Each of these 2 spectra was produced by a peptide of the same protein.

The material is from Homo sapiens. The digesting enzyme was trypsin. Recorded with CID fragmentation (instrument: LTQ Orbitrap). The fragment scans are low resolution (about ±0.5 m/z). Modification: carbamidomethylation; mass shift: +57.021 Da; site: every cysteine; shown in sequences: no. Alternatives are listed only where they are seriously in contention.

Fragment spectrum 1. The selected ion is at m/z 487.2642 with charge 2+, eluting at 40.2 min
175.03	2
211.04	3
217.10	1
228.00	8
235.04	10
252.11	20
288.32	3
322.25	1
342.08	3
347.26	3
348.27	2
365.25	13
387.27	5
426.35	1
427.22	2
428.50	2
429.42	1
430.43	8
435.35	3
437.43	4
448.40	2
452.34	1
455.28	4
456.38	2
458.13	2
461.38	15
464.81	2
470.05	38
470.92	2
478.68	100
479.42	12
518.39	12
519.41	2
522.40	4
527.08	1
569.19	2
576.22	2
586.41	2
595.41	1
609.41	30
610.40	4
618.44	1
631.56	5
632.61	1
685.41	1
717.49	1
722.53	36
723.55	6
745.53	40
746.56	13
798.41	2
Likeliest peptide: NHISSLFR
Estimated confidence: very high, 99%
Other candidates: none
Interpreted peaks:
435.35	y3
522.40	y4
609.41	y5
722.53	y6
430.43	y7++
252.11	b2
365.25	b3
235.04	b2-NH3
347.26	b3-H2O
478.68	parent-H2O++
610.40	y5 13C
723.55	y6 13C

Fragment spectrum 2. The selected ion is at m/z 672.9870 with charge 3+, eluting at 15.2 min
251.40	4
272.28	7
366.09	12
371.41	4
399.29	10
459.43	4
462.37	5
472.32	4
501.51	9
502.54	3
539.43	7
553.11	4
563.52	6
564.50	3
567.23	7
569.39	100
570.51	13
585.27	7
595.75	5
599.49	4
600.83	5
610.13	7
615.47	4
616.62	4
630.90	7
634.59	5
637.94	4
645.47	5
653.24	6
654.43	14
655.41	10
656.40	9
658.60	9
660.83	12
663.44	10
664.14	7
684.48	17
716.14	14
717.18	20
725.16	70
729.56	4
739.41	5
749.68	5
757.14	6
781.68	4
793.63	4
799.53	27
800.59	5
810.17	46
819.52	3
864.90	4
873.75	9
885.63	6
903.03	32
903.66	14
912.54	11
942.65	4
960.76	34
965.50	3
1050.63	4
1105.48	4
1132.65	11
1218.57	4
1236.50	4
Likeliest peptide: PDGEGEATKGYLDDPTVPR
Estimated confidence: very high, 99%
Other candidates: none
Interpreted peaks:
272.28	y2
371.41	y3
569.39	y5
684.48	y6
799.53	y7
912.54	y8
1132.65	y10
630.90	y11++
717.18	y13++
781.68	y14++
810.17	y15++
903.03	y17++
960.76	y18++
399.29	b4
585.27	b6
885.63	b9
942.65	b10
1105.48	b11
1218.57	b12
725.16	b14++
873.75	b17++
739.41	b8-H2O
658.60	b13-H2O++
716.14	b14-H2O++
570.51	y5 13C
800.59	y7 13C

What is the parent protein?
Glucose-6-phosphate 1-dehydrogenase (G6PD, P11413).

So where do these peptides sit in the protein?
NHISSLFR (185-192), PDGEGEATKGYLDDPTVPR (312-330).

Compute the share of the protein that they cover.
Covered residues: 27/515 (5%).